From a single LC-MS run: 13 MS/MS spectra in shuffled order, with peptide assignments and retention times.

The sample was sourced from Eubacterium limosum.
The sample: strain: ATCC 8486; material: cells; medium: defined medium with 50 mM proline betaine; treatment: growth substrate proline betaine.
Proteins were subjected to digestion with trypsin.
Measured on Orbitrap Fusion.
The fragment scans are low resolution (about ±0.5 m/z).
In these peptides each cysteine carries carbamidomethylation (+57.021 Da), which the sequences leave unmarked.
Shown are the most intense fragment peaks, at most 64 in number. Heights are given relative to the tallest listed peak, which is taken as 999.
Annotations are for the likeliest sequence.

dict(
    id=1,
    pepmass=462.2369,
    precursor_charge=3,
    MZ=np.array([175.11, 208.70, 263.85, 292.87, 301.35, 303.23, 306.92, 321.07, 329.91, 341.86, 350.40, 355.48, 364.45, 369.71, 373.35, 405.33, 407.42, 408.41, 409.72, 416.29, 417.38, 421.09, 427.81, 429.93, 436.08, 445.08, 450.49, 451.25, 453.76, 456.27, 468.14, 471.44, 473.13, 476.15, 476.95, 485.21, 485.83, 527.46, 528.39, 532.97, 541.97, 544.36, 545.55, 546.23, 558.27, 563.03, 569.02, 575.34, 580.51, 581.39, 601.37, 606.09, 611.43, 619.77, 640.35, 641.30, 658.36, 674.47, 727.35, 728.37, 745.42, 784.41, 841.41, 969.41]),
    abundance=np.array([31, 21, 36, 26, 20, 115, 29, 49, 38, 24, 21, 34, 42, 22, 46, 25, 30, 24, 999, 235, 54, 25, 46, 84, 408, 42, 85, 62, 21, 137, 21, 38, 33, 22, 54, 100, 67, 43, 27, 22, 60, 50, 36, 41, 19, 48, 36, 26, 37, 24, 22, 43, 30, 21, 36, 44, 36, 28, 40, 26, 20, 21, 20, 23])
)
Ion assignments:
175.11 → y1 +R
303.23 → y2 +Q
416.29 → y3 +L
544.36 → y4 +Q
601.37 → y5 +G
658.36 → y6 +G
329.91 → y6++
745.42 → y7 +S
373.35 → y7++
429.93 → y8++ +L
563.03 → y10++ +HE
611.43 → y11++ +P
640.35 → b5
727.35 → b6 +S
784.41 → b7 +G
841.41 → b8 +G
969.41 → b9 +Q
485.21 → b9++
456.27 → prec-H2O+++
417.38 → y3 isotope
Suggested sequence: YPHELSGGQLQR (near certain)
Eluted at 20.7 min

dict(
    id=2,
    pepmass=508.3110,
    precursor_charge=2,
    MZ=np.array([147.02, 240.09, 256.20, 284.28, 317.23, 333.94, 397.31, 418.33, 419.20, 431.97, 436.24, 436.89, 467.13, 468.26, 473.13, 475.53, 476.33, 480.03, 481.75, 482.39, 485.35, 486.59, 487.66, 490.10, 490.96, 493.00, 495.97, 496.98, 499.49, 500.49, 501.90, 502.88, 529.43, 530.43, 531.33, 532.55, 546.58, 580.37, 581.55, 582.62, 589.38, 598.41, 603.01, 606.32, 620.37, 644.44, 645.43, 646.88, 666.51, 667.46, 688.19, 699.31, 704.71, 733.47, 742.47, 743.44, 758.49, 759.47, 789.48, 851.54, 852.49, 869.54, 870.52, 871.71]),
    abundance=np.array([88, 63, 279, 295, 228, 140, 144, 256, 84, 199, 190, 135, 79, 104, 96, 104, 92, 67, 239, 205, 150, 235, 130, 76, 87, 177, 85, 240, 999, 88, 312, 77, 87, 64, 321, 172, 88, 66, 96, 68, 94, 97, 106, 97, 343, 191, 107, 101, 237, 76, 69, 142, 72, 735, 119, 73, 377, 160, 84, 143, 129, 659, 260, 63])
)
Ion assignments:
147.02 → y1 +K
317.23 → y3 +GI
418.33 → y4 +T
531.33 → y5 +I
644.44 → y6 +L
758.49 → y7 +N
480.03 → y9++ +SI
485.35 → b5
598.41 → b6 +I
869.54 → b9 +TGI
240.09 → b3-H2O
467.13 → b5-H2O
468.26 → b5-NH3
580.37 → b6-H2O
851.54 → b9-H2O
499.49 → prec-H2O++
419.20 → y4 isotope
645.43 → y6 isotope
759.47 → y7 isotope
870.52 → b9 isotope
Suggested sequence: GSINLITGIK (near certain)
Eluted at 28.3 min

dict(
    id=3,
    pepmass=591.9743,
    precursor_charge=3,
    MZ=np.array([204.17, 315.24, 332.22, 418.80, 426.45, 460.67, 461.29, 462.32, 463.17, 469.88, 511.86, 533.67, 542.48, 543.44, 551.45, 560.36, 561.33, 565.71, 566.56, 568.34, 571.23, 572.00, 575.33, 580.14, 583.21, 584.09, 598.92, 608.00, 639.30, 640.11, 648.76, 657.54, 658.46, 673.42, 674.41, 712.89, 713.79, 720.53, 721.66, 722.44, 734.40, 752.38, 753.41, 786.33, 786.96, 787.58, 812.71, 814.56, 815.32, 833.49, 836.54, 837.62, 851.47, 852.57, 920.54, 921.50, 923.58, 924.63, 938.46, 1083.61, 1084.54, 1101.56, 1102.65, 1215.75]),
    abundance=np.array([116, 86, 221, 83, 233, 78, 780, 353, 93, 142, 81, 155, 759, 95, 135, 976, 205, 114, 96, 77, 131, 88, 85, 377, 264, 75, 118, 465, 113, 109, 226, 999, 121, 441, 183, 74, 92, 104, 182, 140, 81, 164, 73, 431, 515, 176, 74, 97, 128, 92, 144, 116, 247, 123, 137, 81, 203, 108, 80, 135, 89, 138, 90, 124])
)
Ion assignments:
204.17 → y2 +GK
332.22 → y3 +Q
461.29 → y4 +E
560.36 → y5 +V
673.42 → y6 +L
836.54 → y7 +Y
418.80 → y7++
923.58 → y8 +S
511.86 → y9++ +V
568.34 → y10++ +L
639.30 → b6
752.38 → b7 +L
851.47 → b8 +V
426.45 → b8++
938.46 → b9 +S
469.88 → b9++
1101.56 → b10 +Y
551.45 → b10++
608.00 → b11++ +L
657.54 → b12++ +V
814.56 → b15++ +EQG
315.24 → y3-NH3
734.40 → b7-H2O
833.49 → b8-H2O
920.54 → b9-H2O
460.67 → b9-H2O++
1083.61 → b10-H2O
542.48 → b10-H2O++
598.92 → b11-H2O++
786.33 → y14++ or b14++
561.33 → y5 isotope
674.41 → y6 isotope
753.41 → b7 isotope
852.57 → b8 isotope
921.50 → b9-H2O isotope
924.63 → y8 isotope
1084.54 → b10-H2O isotope
1102.65 → b10 isotope
Suggested sequence: TTFTGMLVSYLVEQGK (near certain)
Eluted at 39.0 min

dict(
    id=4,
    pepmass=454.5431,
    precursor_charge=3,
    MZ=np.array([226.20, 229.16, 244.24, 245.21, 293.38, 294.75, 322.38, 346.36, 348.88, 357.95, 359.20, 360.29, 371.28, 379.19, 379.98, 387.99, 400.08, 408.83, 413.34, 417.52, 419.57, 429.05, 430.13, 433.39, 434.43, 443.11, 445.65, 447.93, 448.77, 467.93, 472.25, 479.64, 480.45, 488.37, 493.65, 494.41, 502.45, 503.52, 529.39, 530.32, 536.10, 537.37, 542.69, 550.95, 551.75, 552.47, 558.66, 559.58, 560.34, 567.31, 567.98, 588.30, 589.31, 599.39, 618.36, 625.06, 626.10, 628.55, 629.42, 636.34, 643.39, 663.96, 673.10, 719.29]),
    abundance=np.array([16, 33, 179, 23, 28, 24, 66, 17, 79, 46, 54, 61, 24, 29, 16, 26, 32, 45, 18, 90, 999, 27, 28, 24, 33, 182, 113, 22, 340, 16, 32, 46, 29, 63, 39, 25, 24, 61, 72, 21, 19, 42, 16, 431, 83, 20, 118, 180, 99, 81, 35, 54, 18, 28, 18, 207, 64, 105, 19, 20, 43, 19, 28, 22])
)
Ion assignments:
244.24 → y2 +PK
359.20 → y3 +D
472.25 → y4 +I
529.39 → y5 +G
643.39 → y6 +N
588.30 → b5
719.29 → b6 +M
417.52 → b7++ +N
445.65 → b8++ +G
550.95 → b10-H2O++
448.77 → prec-H2O+++
530.32 → y5 isotope
589.31 → b5 isotope
Suggested sequence: SHYAEMNGIDPK (near certain)
Eluted at 20.4 min

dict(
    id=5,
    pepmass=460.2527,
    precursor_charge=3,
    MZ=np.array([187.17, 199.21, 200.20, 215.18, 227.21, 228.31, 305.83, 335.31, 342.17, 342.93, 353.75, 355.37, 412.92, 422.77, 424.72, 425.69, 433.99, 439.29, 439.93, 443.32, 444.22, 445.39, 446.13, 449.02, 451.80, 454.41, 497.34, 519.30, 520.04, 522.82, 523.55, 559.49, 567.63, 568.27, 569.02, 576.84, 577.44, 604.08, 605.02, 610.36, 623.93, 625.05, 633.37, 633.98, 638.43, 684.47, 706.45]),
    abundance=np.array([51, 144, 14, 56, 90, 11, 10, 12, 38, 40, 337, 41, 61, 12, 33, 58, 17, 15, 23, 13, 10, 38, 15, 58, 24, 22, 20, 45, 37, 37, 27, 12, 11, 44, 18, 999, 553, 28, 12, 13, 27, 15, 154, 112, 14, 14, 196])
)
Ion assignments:
355.37 → y6++
412.92 → y7++ +D
519.30 → y9++ +NV
576.84 → y10++ +D
633.37 → y11++ +L
227.21 → b2 +LL
342.17 → b3 +D
199.21 → a2
Suggested sequence: LLDNVDVINHAR (near certain)
Eluted at 24.7 min

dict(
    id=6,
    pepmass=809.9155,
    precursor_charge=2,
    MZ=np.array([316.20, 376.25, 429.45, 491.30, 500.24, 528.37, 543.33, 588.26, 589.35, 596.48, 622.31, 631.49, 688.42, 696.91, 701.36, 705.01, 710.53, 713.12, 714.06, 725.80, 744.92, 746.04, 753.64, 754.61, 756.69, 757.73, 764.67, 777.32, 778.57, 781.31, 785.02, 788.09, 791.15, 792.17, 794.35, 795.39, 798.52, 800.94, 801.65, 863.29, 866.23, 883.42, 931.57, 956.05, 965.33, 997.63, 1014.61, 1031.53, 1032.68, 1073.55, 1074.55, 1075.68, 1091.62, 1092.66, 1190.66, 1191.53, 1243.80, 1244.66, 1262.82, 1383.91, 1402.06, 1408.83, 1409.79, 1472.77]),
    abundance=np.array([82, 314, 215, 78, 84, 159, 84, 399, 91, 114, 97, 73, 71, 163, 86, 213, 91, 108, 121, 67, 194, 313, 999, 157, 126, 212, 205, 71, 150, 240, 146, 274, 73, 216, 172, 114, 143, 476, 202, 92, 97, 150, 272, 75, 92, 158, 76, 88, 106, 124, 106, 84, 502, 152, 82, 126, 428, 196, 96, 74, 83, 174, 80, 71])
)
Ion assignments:
376.25 → y4
491.30 → y5 +D
588.26 → y6 +P
931.57 → y9 +TNK
1091.62 → y10 +C
1190.66 → y11 +V
631.49 → y12++ +A
1408.83 → y13 +F
705.01 → y13++
753.64 → y14++ +P
429.45 → b4
528.37 → b5 +V
688.42 → b6 +C
1031.53 → b9 +TNK
1243.80 → b11 +PD
1472.77 → b14 +SAA
1073.55 → y10-H2O
1014.61 → b9-NH3
1383.91 → b13-H2O
800.94 → prec-H2O++
589.35 → y6 isotope
1074.55 → y10-H2O isotope
1092.66 → y10 isotope
1244.66 → b11 isotope
1409.79 → y13 isotope
Suggested sequence: IPFAVCTNKPDSAAK (near certain)
Eluted at 22.6 min

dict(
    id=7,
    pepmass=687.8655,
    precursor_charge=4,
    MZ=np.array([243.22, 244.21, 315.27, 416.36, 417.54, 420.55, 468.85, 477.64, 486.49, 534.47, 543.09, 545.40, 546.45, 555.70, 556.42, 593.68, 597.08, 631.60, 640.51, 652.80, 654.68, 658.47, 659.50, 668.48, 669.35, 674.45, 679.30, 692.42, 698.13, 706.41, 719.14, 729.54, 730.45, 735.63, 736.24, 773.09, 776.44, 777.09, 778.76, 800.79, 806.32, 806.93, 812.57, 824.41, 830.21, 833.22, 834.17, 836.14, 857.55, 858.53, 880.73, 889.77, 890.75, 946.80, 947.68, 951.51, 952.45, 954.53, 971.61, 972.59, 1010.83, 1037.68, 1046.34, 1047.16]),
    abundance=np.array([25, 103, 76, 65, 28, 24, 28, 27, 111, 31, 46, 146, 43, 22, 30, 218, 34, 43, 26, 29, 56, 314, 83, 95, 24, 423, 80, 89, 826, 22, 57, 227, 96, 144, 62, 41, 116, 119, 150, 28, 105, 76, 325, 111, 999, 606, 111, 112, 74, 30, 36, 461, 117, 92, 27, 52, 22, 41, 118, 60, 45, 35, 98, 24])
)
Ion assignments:
244.21 → y2 +PK
315.27 → y3 +A
416.36 → y4 +T
545.40 → y5 +E
658.47 → y6 +L
729.54 → y7 +A
857.55 → y8 +Q
971.61 → y9 +N
486.49 → y9++
951.51 → b10
654.68 → b13++ +KID
776.44 → b15++ +ED
833.22 → b16++ +L
889.77 → b17++ +L
593.68 → b17+++
946.80 → b18++ +N
1010.83 → b19++ +Q
674.45 → b19+++
1046.34 → b20++ +A
698.13 → b20+++
735.63 → b21+++ +L
812.57 → b23+++ +ET
640.51 → y6-H2O
954.53 → y9-NH3
778.76 → b22+++ or y14++
546.45 → y5 isotope
659.50 → y6 isotope
730.45 → y7 isotope
858.53 → y8 isotope
952.45 → b10 isotope
972.59 → y9 isotope
Suggested sequence: HGATVEGSIVKIDEDLLNQALETAPK (near certain)
Eluted at 36.0 min

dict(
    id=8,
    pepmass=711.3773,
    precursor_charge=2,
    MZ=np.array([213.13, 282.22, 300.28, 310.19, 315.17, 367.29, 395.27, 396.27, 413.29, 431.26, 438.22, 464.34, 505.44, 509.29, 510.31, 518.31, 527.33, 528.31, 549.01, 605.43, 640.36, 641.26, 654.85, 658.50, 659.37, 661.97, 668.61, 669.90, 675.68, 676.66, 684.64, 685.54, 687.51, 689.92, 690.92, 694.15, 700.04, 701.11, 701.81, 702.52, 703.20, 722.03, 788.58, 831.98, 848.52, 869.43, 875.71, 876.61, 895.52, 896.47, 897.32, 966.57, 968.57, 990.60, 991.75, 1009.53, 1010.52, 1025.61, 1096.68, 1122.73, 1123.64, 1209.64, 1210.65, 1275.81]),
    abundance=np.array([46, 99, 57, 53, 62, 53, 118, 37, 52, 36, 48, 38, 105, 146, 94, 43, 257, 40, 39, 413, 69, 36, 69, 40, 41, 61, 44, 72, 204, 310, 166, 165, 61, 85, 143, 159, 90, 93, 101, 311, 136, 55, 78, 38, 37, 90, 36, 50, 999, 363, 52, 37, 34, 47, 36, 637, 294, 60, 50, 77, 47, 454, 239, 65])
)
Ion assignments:
310.19 → y2 +YK
438.22 → y3 +Q
509.29 → y4 +A
640.36 → y5 +M
895.52 → y8 +PSA
1009.53 → y9 +N
505.44 → y9++
1122.73 → y10 +I
1209.64 → y11 +S
605.43 → y11++
654.85 → y12++ +V
213.13 → b2 +IV
300.28 → b3 +S
413.29 → b4 +I
527.33 → b5 +N
1275.81 → b12
282.22 → b3-H2O
395.27 → b4-H2O
966.57 → b10-H2O
702.52 → prec-H2O++
703.20 → prec-NH3++
528.31 → b5 isotope
641.26 → y5 isotope
896.47 → y8 isotope
1010.52 → y9 isotope
1123.64 → y10 isotope
1210.65 → y11 isotope
Suggested sequence: IVSINPSAMAQYK (near certain)
Eluted at 27.8 min

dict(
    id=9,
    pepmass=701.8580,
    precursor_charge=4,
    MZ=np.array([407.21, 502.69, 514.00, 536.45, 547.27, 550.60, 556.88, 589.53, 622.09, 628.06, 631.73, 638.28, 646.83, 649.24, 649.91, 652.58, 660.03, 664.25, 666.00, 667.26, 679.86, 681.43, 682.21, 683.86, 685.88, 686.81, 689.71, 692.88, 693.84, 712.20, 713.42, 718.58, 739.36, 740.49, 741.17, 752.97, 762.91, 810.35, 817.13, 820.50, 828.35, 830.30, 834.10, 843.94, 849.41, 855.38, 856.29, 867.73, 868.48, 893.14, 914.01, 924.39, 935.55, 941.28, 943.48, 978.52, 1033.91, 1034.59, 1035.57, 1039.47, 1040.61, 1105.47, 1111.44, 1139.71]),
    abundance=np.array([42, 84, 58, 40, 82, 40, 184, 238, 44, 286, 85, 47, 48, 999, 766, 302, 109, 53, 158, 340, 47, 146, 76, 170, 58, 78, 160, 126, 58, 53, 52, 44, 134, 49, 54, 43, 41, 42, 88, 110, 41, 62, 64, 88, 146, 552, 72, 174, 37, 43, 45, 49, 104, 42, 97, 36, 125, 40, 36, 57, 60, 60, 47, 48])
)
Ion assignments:
407.21 → y3 +PYK
652.58 → y6 +GTS
739.36 → y7 +S
1039.47 → y10 +DGQ
660.03 → y18+++
817.13 → y22+++
855.38 → y23+++ +D
943.48 → b8
834.10 → b14++
589.53 → b15+++ +V
941.28 → b16++ +D
628.06 → b16+++
1033.91 → b18++ +GQ
689.71 → b18+++
681.43 → b6-H2O
849.41 → y8-H2O or y23-H2O+++
867.73 → y16++ or y8
740.49 → y7 isotope
Suggested sequence: LKDVKDEDKPVVHYVDGQSGTSPYK (near certain)
Eluted at 21.5 min

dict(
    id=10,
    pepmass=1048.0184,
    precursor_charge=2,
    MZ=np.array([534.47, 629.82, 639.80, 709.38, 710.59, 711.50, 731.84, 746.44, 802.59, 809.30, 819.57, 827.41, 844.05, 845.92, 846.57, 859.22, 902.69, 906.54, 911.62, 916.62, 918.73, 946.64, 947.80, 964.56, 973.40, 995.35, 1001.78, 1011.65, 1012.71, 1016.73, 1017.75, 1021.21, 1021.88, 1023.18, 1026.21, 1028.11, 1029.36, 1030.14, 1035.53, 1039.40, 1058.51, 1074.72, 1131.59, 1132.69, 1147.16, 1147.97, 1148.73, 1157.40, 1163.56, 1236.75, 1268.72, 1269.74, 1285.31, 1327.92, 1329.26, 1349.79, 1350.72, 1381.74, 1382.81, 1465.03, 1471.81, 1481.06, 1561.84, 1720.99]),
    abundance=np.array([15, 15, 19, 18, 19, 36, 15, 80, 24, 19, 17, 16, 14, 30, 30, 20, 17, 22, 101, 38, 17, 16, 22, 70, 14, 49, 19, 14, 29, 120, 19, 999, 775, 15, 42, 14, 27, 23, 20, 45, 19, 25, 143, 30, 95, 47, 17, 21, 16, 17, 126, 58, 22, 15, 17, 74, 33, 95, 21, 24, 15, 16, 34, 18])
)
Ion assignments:
746.44 → y6
916.62 → y8 +GI
1074.72 → y10 +GT
1131.59 → y11 +G
1268.72 → y12 +H
1381.74 → y13 +L
964.56 → b9
1349.79 → b14
1561.84 → b16 +PD
911.62 → y17++ or b18++
1132.69 → y11 isotope
1269.74 → y12 isotope
1350.72 → b14 isotope
1382.81 → y13 isotope
Suggested sequence: TGDMPLVLHGGTGIPDEMVR (near certain)
Eluted at 30.2 min

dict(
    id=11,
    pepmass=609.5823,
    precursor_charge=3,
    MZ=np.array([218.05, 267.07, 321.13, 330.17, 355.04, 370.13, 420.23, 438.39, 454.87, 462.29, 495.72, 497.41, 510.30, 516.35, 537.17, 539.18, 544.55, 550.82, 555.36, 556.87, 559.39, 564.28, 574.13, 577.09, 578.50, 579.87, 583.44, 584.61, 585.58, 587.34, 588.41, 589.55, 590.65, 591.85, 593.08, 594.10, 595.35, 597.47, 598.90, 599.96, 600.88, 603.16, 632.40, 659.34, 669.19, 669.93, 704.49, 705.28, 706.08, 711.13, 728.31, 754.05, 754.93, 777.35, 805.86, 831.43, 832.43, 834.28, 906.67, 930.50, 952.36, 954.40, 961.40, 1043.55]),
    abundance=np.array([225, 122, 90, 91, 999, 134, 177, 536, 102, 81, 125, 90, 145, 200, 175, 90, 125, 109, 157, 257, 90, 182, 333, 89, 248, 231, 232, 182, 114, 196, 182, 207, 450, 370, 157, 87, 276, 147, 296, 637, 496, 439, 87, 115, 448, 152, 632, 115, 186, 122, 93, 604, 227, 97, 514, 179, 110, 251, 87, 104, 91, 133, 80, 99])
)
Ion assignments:
218.05 → y2 +AK
462.29 → y4 +ED
577.09 → y5 +D
438.39 → y8++ +AKV
495.72 → y9++ +D
669.19 → y12++ +GCE
704.49 → y13++ +A
754.05 → y14++ +V
321.13 → b2 +CC
420.23 → b3 +V
952.36 → b8
Suggested sequence: CCVAGCEDAKVDEDAK (near certain)
Eluted at 18.8 min

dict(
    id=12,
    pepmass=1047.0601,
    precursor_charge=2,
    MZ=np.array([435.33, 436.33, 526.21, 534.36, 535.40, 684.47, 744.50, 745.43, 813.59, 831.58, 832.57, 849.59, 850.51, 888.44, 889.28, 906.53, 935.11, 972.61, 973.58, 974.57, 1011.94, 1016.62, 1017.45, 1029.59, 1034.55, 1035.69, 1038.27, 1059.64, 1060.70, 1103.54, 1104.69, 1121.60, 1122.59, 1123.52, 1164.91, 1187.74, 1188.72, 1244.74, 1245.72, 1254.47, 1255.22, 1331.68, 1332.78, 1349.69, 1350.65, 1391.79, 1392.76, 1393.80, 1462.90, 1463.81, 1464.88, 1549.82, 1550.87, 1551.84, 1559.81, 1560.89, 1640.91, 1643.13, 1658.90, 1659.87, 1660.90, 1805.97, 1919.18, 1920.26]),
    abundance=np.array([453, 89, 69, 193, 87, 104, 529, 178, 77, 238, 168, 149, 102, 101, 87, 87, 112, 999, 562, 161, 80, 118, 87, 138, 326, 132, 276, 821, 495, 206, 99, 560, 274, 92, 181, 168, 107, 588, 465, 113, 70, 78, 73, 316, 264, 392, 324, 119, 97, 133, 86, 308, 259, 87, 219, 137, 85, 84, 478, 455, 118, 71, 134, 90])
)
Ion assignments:
435.33 → y3 +FIR
534.36 → y4 +V
744.50 → y6 +PL
972.61 → y8 +PM
1059.64 → y9 +S
1187.74 → y10 +Q
1244.74 → y11 +G
1391.79 → y12 +F
1462.90 → y13 +A
1549.82 → y14 +S
849.59 → b8
906.53 → b9 +G
1034.55 → b10 +Q
1121.60 → b11 +S
1349.69 → b13 +PM
1559.81 → b15 +PL
1658.90 → b16 +V
1805.97 → b17 +F
1919.18 → b18 +I
526.21 → b5-H2O
684.47 → b7-H2O
831.58 → b8-H2O
888.44 → b9-H2O
1016.62 → b10-H2O
1103.54 → b11-H2O
1331.68 → b13-H2O
1640.91 → b16-H2O
1038.27 → prec-H2O++
436.33 → y3 isotope
535.40 → y4 isotope
745.43 → y6 isotope
850.51 → b8 isotope
973.58 → y8 isotope
1017.45 → b10-H2O isotope
1035.69 → b10 isotope
1060.70 → y9 isotope
1104.69 → b11-H2O isotope
1122.59 → b11 isotope
1188.72 → y10 isotope
1245.72 → y11 isotope
1350.65 → b13 isotope
1392.76 → y12 isotope
1550.87 → y14 isotope
1560.89 → b15 isotope
1659.87 → b16 isotope
1920.26 → b18 isotope
Suggested sequence: TSEIISAFGQSPMPLVFIR (near certain)
Eluted at 39.2 min

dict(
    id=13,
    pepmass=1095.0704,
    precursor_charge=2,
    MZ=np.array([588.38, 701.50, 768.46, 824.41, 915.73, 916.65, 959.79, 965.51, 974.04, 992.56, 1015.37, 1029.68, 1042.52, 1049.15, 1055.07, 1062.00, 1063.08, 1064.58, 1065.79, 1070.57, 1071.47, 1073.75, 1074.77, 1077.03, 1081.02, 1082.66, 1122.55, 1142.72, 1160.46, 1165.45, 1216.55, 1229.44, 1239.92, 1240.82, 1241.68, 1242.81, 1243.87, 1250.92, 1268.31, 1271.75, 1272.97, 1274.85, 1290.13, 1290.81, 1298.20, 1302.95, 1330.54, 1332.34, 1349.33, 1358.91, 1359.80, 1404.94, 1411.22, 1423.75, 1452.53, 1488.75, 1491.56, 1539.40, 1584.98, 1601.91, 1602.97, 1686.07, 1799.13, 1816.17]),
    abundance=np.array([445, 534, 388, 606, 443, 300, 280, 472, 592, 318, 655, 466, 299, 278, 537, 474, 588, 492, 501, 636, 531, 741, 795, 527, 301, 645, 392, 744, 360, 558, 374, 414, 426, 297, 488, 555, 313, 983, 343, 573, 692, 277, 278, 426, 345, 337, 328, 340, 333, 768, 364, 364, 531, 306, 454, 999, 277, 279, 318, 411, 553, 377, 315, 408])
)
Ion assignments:
588.38 → y5
701.50 → y6 +I
915.73 → y8 +TL
1029.68 → y9 +N
1142.72 → y10 +I
1271.75 → y11 +E
1358.91 → y12 +S
1602.97 → y14 +DE
974.04 → y17++ +ACL
1160.46 → b10
1488.75 → b13 +NTL
1601.91 → b14 +I
916.65 → y8 isotope
1359.80 → y12 isotope
Suggested sequence: IEACLDESEINTLITLLNK (near certain)
Eluted at 41.2 min